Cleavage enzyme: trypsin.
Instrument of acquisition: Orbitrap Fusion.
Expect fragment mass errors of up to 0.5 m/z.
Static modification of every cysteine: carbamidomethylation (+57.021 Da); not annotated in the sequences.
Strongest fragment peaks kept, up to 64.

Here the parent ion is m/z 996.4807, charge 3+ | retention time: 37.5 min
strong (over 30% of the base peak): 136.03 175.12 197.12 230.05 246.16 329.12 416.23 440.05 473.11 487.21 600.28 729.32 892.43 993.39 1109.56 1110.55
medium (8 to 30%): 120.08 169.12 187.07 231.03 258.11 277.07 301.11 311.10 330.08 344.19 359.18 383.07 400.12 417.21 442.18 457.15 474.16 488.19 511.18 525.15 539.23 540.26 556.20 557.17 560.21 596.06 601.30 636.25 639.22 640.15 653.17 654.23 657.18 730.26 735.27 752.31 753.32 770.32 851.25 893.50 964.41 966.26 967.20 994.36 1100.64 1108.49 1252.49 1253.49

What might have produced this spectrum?
DNVAGVTLPVFESYQDGSDTYELAGLAR
P(correct): 99%
Alternative assignments: n/a

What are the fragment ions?
120.08 = imm F | 136.03 = imm Y | 175.12 = y(1) | 230.05 = b(2) | 246.16 = y(2) | 301.11 = a(3) | 311.10 = b(3)-H2O | 329.12 = b(3) | 359.18 = y(3) | 383.07 = b(4)-NH3 | 400.12 = b(4) | 416.23 = y(4) | 417.21 = y(4) isotope | 457.15 = b(5) | 487.21 = y(5) | 488.19 = y(5) isotope | 539.23 = b(6)-NH3 | 556.20 = b(6) | 557.17 = b(6) isotope | 600.28 = y(6) | 639.22 = b(7)-H2O | 657.18 = b(7) | 729.32 = y(7) | 730.26 = y(7) isotope | 752.31 = b(8)-H2O | 753.32 = b(8)-NH3 | 770.32 = b(8) | 892.43 = y(8) | 893.50 = y(8) isotope | 993.39 = y(9) | 994.36 = y(9) isotope | 1100.64 = y(20)-H2O 2+ | 1108.49 = y(10) | 1109.56 = y(20) 2+ | 1252.49 = y(12) | 1253.49 = y(12) isotope